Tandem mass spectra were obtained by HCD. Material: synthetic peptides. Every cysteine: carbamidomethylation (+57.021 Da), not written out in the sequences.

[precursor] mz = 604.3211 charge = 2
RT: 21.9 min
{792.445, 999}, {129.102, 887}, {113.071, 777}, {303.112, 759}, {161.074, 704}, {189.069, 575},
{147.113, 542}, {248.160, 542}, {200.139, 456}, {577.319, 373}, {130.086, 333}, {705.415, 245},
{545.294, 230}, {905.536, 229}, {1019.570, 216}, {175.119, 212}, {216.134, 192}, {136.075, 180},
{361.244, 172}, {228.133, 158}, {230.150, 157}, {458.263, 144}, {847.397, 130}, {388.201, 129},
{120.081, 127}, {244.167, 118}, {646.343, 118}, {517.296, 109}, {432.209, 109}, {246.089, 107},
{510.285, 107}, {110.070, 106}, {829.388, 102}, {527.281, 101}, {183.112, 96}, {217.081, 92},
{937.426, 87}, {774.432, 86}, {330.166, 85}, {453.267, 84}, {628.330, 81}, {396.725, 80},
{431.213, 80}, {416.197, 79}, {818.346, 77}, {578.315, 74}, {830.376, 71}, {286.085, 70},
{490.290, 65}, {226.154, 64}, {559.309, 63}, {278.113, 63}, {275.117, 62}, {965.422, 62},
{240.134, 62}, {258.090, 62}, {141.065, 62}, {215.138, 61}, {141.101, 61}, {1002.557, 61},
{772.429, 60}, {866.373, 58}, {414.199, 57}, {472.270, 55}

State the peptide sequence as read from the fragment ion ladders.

Precursor m/z = 604.3211, charge = 2+, neutral mass = 1206.628 Da.

y series from the C-terminal end, starting value H2O + H+ (19.018):
y1 147.113: +128.095 = K
y2 248.160: +101.047 = T
y3 361.244: +113.084 = L/I
y4 490.290: +129.046 = E
y5 577.319: +87.029 = S
y6 705.415: +128.096 = K
y7 792.445: +87.030 = S
y8 905.536: +113.091 = L/I
y9 1019.570: +114.034 = N
Gap between the last y ion and the whole peptide (MH+): 188.06 = possibly G + M, or S + T (order not shown)

b-ion series, N-terminus onward, starting at 1.007 (a proton):
b2 189.069: +188.062 = possibly G + M, or S + T (order not shown)
b3 303.112: +114.043 = N
b4 416.197: +113.085 = L/I
b? 847.397: +431.200 = an unread stretch
Delta (MH+ - H2O - last b): 342.23 = an unread stretch

Putting the steps together: [188.062 Da]NLSKSELTK. This is not a full sequence. L = Leu or Ile.

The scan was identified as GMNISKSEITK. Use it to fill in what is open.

Gap 188.062 -> GM (188.062)
Whole peptide: calculated 1206.628 Da, measured 1206.628.

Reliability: high
Peak assignments:
147.11	y1
248.16	y2
361.24	y3
490.29	y4
577.32	y5
705.42	y6
792.45	y7
396.73	y7++
905.54	y8
453.27	y8++
1019.57	y9
510.29	y9++
189.07	b2
303.11	b3
416.20	b4
847.40	b8
129.10	y1-H2O
130.09	y1-NH3
230.15	y2-H2O
472.27	y4-H2O
559.31	y5-H2O
774.43	y7-H2O
1002.56	y9-NH3
286.09	b3-NH3
829.39	b8-H2O
830.38	b8-NH3
161.07	a2
275.12	a3
388.20	a4
200.14	internal NI-CO
215.14	internal IT
216.13	internal SK
217.08	internal SE
228.13	internal NI
246.09	internal MN
330.17	internal SEI
431.21	internal SEIT
432.21	internal SKSE
458.26	internal KSEI